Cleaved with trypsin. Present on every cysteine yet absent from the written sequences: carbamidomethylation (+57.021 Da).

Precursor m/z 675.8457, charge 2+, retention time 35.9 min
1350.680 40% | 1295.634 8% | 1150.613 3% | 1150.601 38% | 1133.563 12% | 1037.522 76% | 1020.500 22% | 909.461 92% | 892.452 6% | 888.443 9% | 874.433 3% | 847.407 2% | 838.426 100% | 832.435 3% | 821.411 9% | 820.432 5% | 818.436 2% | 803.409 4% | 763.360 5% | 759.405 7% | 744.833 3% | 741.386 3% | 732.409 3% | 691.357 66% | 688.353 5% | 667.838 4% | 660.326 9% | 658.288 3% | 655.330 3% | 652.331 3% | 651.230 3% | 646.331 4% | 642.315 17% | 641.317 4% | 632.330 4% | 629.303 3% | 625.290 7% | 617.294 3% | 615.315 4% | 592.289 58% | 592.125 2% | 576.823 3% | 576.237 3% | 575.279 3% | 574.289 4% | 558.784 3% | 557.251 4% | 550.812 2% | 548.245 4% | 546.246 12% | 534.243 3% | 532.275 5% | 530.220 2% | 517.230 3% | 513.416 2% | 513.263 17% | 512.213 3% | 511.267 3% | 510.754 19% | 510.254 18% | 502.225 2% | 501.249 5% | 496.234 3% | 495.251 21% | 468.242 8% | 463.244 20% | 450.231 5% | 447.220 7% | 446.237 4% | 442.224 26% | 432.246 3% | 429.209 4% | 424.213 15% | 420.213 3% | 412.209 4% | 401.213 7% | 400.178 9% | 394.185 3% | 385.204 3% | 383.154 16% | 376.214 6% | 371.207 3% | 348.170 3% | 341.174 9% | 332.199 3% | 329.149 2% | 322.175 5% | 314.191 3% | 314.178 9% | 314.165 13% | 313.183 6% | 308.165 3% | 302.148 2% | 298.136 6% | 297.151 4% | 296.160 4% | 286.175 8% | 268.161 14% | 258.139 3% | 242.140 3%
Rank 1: EAIQAFVESTQK (confident, 99%)
Modified residues: none | Elemental formula: C59H95N15O21 | Precursor error: -4.3 ppm | Share of listed intensity explained: 70%
Fragment matches:
376.214,y3
463.244,y4
592.289,y5
691.357,y6
838.426,y7
909.461,y8
1037.522,y9
1150.613,y10
314.165,b3
442.224,b4
513.263,b5
660.326,b6
759.405,b7
888.443,b8
258.139,y2-NH3
574.289,y5-H2O
820.432,y7-H2O
821.411,y7-NH3
892.452,y8-NH3
446.237,y8-H2O++
1020.500,y9-NH3
510.254,y9-H2O++
510.754,y9-NH3++
1133.563,y10-NH3
296.160,b3-H2O
424.213,b4-H2O
495.251,b5-H2O
496.234,b5-NH3
642.315,b6-H2O
741.386,b7-H2O
286.175,a3
1350.680,prec
313.183,int. AIQ
447.220,int. AFVE